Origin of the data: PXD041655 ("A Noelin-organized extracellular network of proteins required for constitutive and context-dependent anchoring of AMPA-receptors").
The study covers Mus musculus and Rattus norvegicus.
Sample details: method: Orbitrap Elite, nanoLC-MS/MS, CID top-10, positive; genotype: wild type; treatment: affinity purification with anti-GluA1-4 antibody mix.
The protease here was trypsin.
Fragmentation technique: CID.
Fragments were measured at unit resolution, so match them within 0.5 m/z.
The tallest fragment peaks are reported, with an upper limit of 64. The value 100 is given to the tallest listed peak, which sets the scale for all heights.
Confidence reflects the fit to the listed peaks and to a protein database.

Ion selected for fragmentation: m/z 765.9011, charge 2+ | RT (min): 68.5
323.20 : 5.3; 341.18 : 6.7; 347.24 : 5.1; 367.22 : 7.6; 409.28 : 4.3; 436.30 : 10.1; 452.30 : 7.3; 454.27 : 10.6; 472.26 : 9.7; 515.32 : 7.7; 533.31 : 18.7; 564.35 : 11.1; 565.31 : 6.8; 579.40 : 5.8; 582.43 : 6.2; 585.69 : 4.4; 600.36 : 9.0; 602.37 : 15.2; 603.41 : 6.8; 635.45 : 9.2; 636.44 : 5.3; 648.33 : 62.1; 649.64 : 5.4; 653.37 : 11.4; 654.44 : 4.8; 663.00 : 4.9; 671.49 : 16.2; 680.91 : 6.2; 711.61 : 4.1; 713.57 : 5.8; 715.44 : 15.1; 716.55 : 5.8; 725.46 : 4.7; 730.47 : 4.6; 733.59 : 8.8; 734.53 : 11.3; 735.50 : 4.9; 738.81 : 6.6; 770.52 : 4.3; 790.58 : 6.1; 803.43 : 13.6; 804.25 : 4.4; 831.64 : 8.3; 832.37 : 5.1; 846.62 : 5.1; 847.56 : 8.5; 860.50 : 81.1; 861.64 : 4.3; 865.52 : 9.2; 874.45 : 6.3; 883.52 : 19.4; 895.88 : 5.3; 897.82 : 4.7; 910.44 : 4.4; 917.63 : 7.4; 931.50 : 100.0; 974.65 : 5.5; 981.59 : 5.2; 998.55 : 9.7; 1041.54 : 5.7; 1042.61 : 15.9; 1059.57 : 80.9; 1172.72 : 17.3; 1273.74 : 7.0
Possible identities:
  GLSTLQAVLDS[Formyl]AAEK (confidence 0.85)
Mods: formylation on S11
Chemical formula: C65H111N17O25
Precursor error: -4.0 ppm
Matched intensity: 66%
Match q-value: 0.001
Fragment matches:
323.20 : 5.3 (none); 341.18 : 6.7 (b4-H2O); 347.24 : 5.1 (y3); 367.22 : 7.6 (none); 409.28 : 4.3 (none); 436.30 : 10.1 (none); 452.30 : 7.3 (none); 454.27 : 10.6 (b5-H2O); 472.26 : 9.7 (b5); 515.32 : 7.7 (y5-H2O); 533.31 : 18.7 (y5); 564.35 : 11.1 (none); 565.31 : 6.8 (none); 579.40 : 5.8 (none); 582.43 : 6.2 (b6-H2O); 585.69 : 4.4 (none); 600.36 : 9.0 (b6); 602.37 : 15.2 (none); 603.41 : 6.8 (none); 635.45 : 9.2 (none); 636.44 : 5.3 (none); 648.33 : 62.1 (y6); 649.64 : 5.4 (none); 653.37 : 11.4 (b7-H2O); 654.44 : 4.8 (none); 663.00 : 4.9 (none); 671.49 : 16.2 (b7); 680.91 : 6.2 (y13²⁺); 711.61 : 4.1 (none); 713.57 : 5.8 (none); 715.44 : 15.1 (none); 716.55 : 5.8 (none); 725.46 : 4.7 (none); 730.47 : 4.6 (none); 733.59 : 8.8 (none); 734.53 : 11.3 (none); 735.50 : 4.9 (none); 738.81 : 6.6 (none); 770.52 : 4.3 (b8); 790.58 : 6.1 (none); 803.43 : 13.6 (none); 804.25 : 4.4 (none); 831.64 : 8.3 (none); 832.37 : 5.1 (none); 846.62 : 5.1 (none); 847.56 : 8.5 (none); 860.50 : 81.1 (y8); 861.64 : 4.3 (y8 M+1); 865.52 : 9.2 (b9-H2O); 874.45 : 6.3 (none); 883.52 : 19.4 (b9); 895.88 : 5.3 (none); 897.82 : 4.7 (none); 910.44 : 4.4 (none); 917.63 : 7.4 (none); 931.50 : 100.0 (y9); 974.65 : 5.5 (none); 981.59 : 5.2 (b10-NH3); 998.55 : 9.7 (b10); 1041.54 : 5.7 (y10-H2O); 1042.61 : 15.9 (y10-NH3); 1059.57 : 80.9 (y10); 1172.72 : 17.3 (y11); 1273.74 : 7.0 (y12)